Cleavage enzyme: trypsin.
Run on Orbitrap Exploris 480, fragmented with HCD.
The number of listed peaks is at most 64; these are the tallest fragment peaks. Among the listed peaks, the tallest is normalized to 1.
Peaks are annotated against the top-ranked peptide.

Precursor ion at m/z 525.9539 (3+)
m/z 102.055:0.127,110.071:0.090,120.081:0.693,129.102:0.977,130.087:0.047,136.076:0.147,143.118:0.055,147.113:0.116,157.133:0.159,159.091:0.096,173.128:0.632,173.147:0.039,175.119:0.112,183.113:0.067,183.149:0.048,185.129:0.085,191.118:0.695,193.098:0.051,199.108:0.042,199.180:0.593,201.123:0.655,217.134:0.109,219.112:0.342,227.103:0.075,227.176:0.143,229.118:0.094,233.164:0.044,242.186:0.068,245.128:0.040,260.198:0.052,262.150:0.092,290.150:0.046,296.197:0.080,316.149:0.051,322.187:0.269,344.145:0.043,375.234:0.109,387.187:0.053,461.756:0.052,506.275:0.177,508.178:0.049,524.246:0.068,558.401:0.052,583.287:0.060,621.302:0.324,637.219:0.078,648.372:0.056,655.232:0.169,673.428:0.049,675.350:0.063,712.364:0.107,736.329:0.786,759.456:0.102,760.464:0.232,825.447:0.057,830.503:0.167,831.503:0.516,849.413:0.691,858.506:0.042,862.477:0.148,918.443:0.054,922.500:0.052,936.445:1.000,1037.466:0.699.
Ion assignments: [(102.055, "imm E"), (120.081, "imm F"), (159.091, "imm W"), (175.119, "y1"), (199.180, "a2"), (219.112, "y3²⁺"), (227.176, "b2"), (322.187, "y2"), (524.246, "y4"), (583.287, "y9²⁺"), (675.350, "y11²⁺"), (1037.466, "y8")]
Best hit: LIALKPETWSDFR
Match confidence: 99%
Molecular formula: C74H114N18O20
Calculated monoisotopic mass: 1574.8457 Da
Cleavages seen: 7 of 12
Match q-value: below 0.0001
Measured neutral mass: 1574.840 Da
Looks chimeric with: ISIDDMLSR, 2+, precursor 525.27. Ions: b2 201.123, y2 262.150, y3 375.234, y4 506.275, y5 621.302, y6 736.329, y7 849.413, y8 936.445